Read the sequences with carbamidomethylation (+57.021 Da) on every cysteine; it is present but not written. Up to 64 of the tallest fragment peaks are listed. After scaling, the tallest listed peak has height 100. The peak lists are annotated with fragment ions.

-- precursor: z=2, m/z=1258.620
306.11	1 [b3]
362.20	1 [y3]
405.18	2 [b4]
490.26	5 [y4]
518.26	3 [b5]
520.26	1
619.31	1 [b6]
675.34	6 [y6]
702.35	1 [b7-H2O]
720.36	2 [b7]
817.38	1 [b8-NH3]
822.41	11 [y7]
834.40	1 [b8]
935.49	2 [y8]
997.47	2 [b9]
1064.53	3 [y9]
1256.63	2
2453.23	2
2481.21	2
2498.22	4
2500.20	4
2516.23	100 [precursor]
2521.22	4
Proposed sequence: GTM[Oxidation]VLTTNYDNLLEIFGQQQSK
Conf.: 99%
Lower-ranked matches: none in contention
Backbone bonds with an ion: 13 of 21
Protein: Protein FAM118A (Fam118a, Q91YN1)
Observed mass: 2515.225 Da

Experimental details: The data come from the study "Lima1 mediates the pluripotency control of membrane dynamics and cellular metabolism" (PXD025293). The sample was sourced from Mus musculus. Sample details: treatment: proximity-dependent biotinylation of Lima1 interactors; extract: anti-biotin antibody enrichment of biotinylated peptides. The proteins underwent trypsin digestion. Acquisition was done on timsTOF Pro. The software merged each recognised isotope cluster into one peak at charge 1.